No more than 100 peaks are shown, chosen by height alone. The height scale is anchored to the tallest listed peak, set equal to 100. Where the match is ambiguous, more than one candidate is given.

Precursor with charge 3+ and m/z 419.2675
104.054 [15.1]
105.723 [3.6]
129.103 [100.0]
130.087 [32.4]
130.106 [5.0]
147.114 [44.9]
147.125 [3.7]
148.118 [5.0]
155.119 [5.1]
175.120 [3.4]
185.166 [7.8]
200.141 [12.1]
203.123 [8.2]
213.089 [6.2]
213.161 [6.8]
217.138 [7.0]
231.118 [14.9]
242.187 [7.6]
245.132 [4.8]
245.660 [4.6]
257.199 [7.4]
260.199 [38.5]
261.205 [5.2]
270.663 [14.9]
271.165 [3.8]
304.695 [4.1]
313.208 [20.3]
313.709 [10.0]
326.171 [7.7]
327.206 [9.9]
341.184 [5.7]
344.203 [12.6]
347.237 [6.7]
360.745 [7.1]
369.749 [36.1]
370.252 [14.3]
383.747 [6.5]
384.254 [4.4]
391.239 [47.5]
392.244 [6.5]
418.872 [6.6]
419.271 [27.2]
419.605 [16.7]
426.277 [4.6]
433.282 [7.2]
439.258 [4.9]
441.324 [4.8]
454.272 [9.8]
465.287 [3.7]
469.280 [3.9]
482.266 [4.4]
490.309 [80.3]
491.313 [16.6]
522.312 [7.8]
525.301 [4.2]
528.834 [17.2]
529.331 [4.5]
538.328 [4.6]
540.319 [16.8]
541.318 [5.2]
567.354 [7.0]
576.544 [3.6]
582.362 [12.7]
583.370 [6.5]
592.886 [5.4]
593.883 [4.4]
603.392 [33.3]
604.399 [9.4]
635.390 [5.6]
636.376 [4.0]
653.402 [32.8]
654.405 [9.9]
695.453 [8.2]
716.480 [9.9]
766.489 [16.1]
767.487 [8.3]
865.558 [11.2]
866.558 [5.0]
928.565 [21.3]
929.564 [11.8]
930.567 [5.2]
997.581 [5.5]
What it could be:
#1 AKKPDLLVMLK: very high, 99%
Calculated mass: 1254.7734 Da; Error: +5.8 ppm; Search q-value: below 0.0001; Order not fixed by the main ion series: P4-D5
Ion assignments: 104.054 = imm(M); 129.103 = y1-18; 130.087 = y1-17; 130.106 = y1-18 iso1; 147.114 = y1; 148.118 = y1 iso1; 185.166 = int. LV-28; 200.141 = b2; 203.123 = int. VM-28; 213.089 = int. PD; 213.161 = int. LV; 217.138 = int. ML-28; 231.118 = int. VM; 242.187 = y2-18; 245.132 = int. ML; 245.660 = y4^2; 257.199 = int. KK; 260.199 = y2; 261.205 = y2 iso1; 270.663 = b5^2; 271.165 = b5^2 iso1; 326.171 = int. PDL; 327.206 = b6^2; 341.184 = int. KPD; 344.203 = int. LVM; 383.747 = b7^2; 391.239 = y3; 392.244 = y3 iso1; 419.271 = precursor^3; 419.605 = precursor^3 iso1; 433.282 = b8^2; 439.258 = int. PDLL; 454.272 = int. KPDL; 469.280 = int. KKPD; 490.309 = y4; 491.313 = y4 iso1; 522.312 = b5-18; 528.834 = y9^2; 529.331 = y9^2 iso1; 538.328 = int. PDLLV; 540.319 = b5; 541.318 = b5 iso1; 592.886 = y10^2; 603.392 = y5; 604.399 = y5 iso1; 635.390 = b6-18; 636.376 = b6-17; 653.402 = b6; 654.405 = b6 iso1; 716.480 = y6; 766.489 = b7; 767.487 = b7 iso1; 865.558 = b8; 866.558 = b8 iso1; 928.565 = y8; 929.564 = y8 iso1; 930.567 = y8 iso2

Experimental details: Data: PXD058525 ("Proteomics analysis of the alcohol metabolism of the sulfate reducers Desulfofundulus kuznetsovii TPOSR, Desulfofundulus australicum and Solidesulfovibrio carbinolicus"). Experimental condition: material: cells; genotype: wild type; treatment: electron donor: ethanol; dose: 20 mM; medium: sulfate basal medium with cobalt and vitamin B12; time: mid-exponential phase. The protein sample was treated with trypsin for digestion. Note that the data were acquired on Orbitrap Exploris 480 with HCD fragmentation.